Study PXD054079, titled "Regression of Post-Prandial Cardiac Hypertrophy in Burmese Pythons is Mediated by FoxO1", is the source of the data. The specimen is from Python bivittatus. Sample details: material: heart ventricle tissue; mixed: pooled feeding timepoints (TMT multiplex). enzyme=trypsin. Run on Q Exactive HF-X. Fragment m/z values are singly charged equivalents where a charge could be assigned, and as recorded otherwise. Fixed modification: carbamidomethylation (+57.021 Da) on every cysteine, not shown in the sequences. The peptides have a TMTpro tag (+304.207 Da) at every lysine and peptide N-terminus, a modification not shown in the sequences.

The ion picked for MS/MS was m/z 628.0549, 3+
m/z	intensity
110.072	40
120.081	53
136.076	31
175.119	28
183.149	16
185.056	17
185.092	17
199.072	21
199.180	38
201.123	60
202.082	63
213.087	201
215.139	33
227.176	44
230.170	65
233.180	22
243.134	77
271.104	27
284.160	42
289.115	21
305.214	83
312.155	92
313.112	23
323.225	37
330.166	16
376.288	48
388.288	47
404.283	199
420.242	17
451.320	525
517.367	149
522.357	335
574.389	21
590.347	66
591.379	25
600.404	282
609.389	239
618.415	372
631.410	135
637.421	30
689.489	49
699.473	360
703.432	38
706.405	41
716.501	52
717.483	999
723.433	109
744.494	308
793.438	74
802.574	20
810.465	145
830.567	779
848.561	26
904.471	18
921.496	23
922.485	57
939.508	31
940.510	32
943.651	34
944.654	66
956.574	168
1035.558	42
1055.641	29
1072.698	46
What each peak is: 451.320 = y1; 522.357 = y2; 609.389 = y3; 723.433 = y4; 810.465 = y5; 939.508 = y6; 404.283 = b1; 517.367 = b2; 618.415 = b3; 717.483 = b4; 830.567 = b5; 943.651 = b6; 1072.698 = b7; 591.379 = y3-H2O; 706.405 = y4-NH3; 793.438 = y5-NH3; 921.496 = y6-H2O; 922.485 = y6-NH3; 1035.558 = y7-NH3; 600.404 = b3-H2O; 699.473 = b4-H2O; 376.288 = a1; 689.489 = a4; 802.574 = a5; 199.180 = int LL-CO; 201.123 = int TV; 202.082 = int SN; 215.139 = int LT; 227.176 = int LL; 243.134 = int LE; 271.104 = int SNS-H2O; 289.115 = int SNS; 312.155 = int LES-H2O; 330.166 = int LES; 305.214 = cleaved tag; 940.510 = y6 M+1
Top hit: VLTVLLESNSAK
Conf.: secure
Could also be: n/a
Modifications: only the fixed ones; Calculated monoisotopic mass: 1881.1432 Da; Matched intensity: 77%; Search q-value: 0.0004; Organism: Python bivittatus; Measured neutral mass: 1881.143 Da